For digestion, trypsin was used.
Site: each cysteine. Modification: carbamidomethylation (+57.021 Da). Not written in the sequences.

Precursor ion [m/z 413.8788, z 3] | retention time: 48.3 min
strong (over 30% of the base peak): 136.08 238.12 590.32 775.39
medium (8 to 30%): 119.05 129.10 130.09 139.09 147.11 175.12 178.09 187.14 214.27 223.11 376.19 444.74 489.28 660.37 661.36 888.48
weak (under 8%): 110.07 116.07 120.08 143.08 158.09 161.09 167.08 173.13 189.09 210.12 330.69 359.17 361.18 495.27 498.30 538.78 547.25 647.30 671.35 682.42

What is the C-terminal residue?
The residue is lysine (K).

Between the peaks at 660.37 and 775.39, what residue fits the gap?
The residue mass of aspartate (D) is 115.03, which matches the gap of 115.02.

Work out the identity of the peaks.
y1 +K at 147.11, y5 at 660.37, y5^2 at 330.69, y6 +D at 775.39, y7 +I at 888.48, y7^2 at 444.74, y8^2 +T at 495.27, y9^2 +S at 538.78, y1-H2O at 129.10, y1-NH3 at 130.09, a2 at 223.11, Imm-Y at 136.08

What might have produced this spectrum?
YSTIDDRLEK
Confidence in the match: 99%

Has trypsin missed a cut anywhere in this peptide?
Missed cleavage count: 1; located after R7.

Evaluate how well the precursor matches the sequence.
The theoretical value, m/z 413.8787, yields a relative error of +0.2 ppm.

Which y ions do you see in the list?
y1, y5, y6, y7, y8 and y9.

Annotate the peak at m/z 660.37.
m/z 660.37 = y5; the last 5 residues (DRLEK), charge 1+.